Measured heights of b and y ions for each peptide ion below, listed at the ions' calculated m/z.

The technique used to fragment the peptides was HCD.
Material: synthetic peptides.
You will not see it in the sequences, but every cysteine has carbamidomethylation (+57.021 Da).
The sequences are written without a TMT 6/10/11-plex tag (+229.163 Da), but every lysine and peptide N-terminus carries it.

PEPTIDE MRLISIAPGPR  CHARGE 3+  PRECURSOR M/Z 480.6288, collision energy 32
1168.707, 50 = b9 / 1014.633, 150 = b7 / 943.596, 40 = b6 / 923.567, 120 = y9 / 830.512, 40 = b5 / 810.483, 160 = y8
697.399, 350 = y7 / 633.384, 80 = b10(2+) / 610.367, 180 = y6 / 584.857, 999 = b9(2+) / 556.347, 80 = b8(2+) / 507.820, 979 = b7(2+)
497.283, 519 = y5 / 472.302, 320 = b6(2+) / 462.287, 70 = y9(2+) / 426.246, 839 = y4 / 415.760, 180 = b5(2+) / 372.244, 50 = b4(2+)
361.211, 30 = b1 / 329.193, 80 = y3 / 315.702, 70 = b3(2+) / 272.172, 70 = y2 / 259.160, 370 = b2(2+) / 249.145, 50 = y5(2+)
213.627, 200 = y4(2+) / 175.119, 250 = y1

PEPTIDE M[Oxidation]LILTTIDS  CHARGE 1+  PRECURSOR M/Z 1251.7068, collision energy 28
1146.664, 999 = b8 / 1031.637, 579 = b7 / 918.553, 569 = b6 / 817.505, 649 = b5 / 716.458, 899 = b4 / 603.374, 819 = b3
490.290, 240 = b2 / 377.206, 160 = b1

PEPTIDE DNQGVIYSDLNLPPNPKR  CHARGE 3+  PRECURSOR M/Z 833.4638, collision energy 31
1561.806, 118 = b12 / 1448.722, 176 = b11 / 1334.679, 59 = b10 / 1221.595, 470 = b9 / 1164.705, 118 = y8 / 1162.636, 118 = b17(2+)
1106.568, 59 = b8 / 1077.597, 176 = y17(2+) / 1050.662, 59 = y7 / 1019.536, 176 = b7 / 956.546, 176 = y15(2+) / 937.578, 999 = y6
928.036, 59 = y14(2+) / 878.501, 118 = y13(2+) / 856.473, 529 = b6 / 840.525, 176 = y5 / 821.959, 118 = y12(2+) / 743.389, 470 = b5
740.428, 59 = y11(2+) / 644.320, 118 = b4 / 639.398, 823 = y9(2+) / 587.299, 118 = b3 / 582.856, 59 = y8(2+) / 525.835, 118 = y7(2+)
469.293, 764 = y6(2+) / 459.240, 59 = b2 / 345.197, 118 = b1 / 315.218, 59 = y3(2+) / 175.119, 118 = y1